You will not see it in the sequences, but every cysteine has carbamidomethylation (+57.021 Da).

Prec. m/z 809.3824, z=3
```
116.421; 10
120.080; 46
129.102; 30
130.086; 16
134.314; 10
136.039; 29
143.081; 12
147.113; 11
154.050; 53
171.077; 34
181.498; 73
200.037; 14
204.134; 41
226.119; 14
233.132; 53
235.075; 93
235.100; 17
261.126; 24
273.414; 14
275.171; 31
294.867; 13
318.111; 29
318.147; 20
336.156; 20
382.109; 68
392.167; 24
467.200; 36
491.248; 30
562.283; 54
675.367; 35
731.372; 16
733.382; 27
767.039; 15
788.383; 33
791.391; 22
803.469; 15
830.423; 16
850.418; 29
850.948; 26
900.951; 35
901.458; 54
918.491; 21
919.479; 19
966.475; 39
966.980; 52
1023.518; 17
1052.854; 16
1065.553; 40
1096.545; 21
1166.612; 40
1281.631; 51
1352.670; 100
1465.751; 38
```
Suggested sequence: SM(+15.99)M(+15.99)IMTSFIADTFDKIASEAGK (0.99)
Bond coverage: 17 of 21 | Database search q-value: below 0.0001 | From protein: Histone H2B (TGME49_305160, A0A125YHE2) | Species: Toxoplasma gondii | Stretches of unproven order: S1-M2, T6-F8, S18-E19
Peaks accounted for: 147.113: y1; 204.134: y2; 275.171: y3; 491.248: y5; 562.283: y6; 675.367: y7; 803.469: y8; 918.491: y9; 1065.553: y10; 1166.612: y11; 1281.631: y12; 1352.670: y13; 1465.751: y14; 733.382: y14++; 900.951: y17++; 966.475: y18++; 1096.545: y20++; 235.075: b2; 382.109: b3; 129.102: y1-H2O; 130.086: y1-NH3; 901.458: y9-NH3; 171.077: b2-CH4SO; 318.111: b3-CH4SO; 233.132: int M(+15.99)I-CO; 261.126: int M(+15.99)I; 318.147: int TSF-H2O; 336.156: int TSF; 392.167: int M(+15.99)IM; 120.080: immonium F; 966.980: y18++ iso1

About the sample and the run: The sample analysed here came from Toxoplasma gondii ME49. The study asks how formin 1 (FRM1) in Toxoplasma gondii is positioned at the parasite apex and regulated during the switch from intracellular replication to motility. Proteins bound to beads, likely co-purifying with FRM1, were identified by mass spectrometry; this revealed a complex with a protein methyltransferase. The sample: strain: ME49; extract: in-gel tryptic digest. The proteins were cleaved with trypsin. MS instrument: Orbitrap Eclipse.